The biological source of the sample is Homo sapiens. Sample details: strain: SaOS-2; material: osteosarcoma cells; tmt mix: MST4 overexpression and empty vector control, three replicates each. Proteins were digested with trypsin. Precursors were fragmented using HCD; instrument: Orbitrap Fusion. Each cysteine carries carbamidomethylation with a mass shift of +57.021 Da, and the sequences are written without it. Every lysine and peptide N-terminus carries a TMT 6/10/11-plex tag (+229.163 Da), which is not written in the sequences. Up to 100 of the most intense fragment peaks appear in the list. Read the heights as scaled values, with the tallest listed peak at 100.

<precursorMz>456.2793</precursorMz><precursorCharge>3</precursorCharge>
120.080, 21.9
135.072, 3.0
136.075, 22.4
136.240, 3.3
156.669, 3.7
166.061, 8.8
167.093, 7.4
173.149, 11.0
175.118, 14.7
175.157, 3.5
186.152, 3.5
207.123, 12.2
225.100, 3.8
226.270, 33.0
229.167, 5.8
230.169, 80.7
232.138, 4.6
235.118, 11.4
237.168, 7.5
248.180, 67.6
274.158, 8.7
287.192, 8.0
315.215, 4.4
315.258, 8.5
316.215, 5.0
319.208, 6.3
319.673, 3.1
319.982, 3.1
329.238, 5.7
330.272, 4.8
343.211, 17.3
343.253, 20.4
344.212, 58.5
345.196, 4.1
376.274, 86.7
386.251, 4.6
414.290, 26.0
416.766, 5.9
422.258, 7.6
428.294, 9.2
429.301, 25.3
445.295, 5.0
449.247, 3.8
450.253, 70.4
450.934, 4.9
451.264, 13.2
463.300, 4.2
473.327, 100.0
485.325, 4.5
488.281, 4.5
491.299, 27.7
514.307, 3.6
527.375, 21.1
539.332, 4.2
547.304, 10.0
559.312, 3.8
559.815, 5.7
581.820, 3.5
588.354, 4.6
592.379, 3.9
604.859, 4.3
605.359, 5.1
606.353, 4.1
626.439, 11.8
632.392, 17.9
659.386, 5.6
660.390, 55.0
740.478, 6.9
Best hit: GYPLPHPK
Match probability: 0.98
Calculated mass: 1365.8175 Da
Mass error: -1.0 ppm
Explained intensity: 44%
Backbone bonds with an ion: 6 of 7
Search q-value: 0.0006
Protein: Protein PRRC2B (PRRC2B, Q5JSZ5)
Protein's organism: Homo sapiens
Fragment assignments: 473.327 = y2, 376.274 = y1, 230.169 = whole tag, 450.253 = b2, 660.390 = b4, 136.075 = Y immonium, 632.392 = a4, 547.304 = b3, 287.192 = b1, 422.258 = a2, 237.168 = y2++, 592.379 = y3-H2O